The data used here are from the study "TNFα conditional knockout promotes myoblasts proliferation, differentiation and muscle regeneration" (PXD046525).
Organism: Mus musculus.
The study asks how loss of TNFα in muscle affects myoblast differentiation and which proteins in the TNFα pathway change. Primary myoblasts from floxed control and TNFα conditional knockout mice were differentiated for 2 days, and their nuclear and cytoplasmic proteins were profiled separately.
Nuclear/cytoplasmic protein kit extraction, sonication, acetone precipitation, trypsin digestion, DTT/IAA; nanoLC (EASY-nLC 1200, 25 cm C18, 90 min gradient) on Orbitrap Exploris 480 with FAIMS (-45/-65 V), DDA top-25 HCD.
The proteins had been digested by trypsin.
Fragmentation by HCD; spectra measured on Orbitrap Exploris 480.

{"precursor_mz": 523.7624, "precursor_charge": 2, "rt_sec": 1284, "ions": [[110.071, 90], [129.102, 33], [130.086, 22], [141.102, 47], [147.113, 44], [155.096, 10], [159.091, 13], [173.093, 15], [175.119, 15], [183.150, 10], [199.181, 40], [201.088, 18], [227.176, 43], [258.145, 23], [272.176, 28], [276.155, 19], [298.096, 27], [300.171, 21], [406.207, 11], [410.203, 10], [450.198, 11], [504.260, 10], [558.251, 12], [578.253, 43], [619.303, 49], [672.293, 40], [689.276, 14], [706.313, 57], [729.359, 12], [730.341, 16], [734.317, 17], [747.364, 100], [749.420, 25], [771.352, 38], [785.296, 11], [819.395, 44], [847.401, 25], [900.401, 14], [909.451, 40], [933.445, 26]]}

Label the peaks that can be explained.
110.07 immonium H, 129.10 y1-H2O, 130.09 y1-NH3, 147.11 y1, 258.15 y2-H2O, 276.16 y2, 298.10 b2, 558.25 b4, 672.29 b5, 749.42 y6, 771.35 b6, 900.40 b7, 909.45 y7

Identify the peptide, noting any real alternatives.
HC[Carbamidomethyl]FLNVEK
ID confidence: 90%

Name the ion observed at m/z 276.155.
Assignment for m/z 276.155: y2, i.e. the last 2 residues (EK), charge 1+.

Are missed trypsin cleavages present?
Missed sites: 0.

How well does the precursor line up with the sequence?
The mass error is +8.3 ppm, as the calculated m/z is 523.7580.

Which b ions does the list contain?
b2, b4, b5, b6 and b7.